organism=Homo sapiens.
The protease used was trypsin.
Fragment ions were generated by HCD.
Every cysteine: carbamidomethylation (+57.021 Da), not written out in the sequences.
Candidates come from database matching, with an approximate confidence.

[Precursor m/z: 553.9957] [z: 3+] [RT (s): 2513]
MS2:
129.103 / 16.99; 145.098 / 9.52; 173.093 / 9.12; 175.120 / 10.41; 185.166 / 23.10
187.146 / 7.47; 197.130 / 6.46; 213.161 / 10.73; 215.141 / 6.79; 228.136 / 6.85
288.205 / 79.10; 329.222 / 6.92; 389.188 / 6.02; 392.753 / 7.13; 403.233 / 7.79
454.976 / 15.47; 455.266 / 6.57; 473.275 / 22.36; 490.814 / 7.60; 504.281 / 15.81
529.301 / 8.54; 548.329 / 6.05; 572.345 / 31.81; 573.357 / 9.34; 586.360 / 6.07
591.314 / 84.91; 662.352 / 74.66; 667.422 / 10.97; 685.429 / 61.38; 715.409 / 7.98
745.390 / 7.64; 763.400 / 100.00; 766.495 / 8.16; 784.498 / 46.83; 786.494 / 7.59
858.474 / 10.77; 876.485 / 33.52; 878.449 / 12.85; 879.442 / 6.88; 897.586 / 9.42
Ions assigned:
175.120 → y1
288.205 → y2
403.233 → y3
504.281 → y4
591.314 → y5
662.352 → y6
763.400 → y7
876.485 → y8
213.161 → b2
586.360 → b6
685.429 → b7
784.498 → b8
392.753 → b8^2
897.586 → b9
745.390 → y7-18
858.474 → y8-18
529.301 → y10-17^2
715.409 → y14-18^2
667.422 → b7-18
766.495 → b8-18
490.814 → b10-18^2
185.166 → a2
145.098 → TA-28 internal
173.093 → TA internal
187.146 → LT-28 internal
197.130 → LT-18 internal
215.141 → LT internal
329.222 → VKT internal
Peptide: LVKTGSVVLTASTDLR
Est. probability: 0.99
Next best: none close
Mods: none; Elemental formula: C72H130N20O24; Precursor error: +5.2 ppm; Matched intensity: 82%; Backbone bonds with an ion: 11 of 15; Organism: Homo sapiens; Neutral mass: 1658.965 Da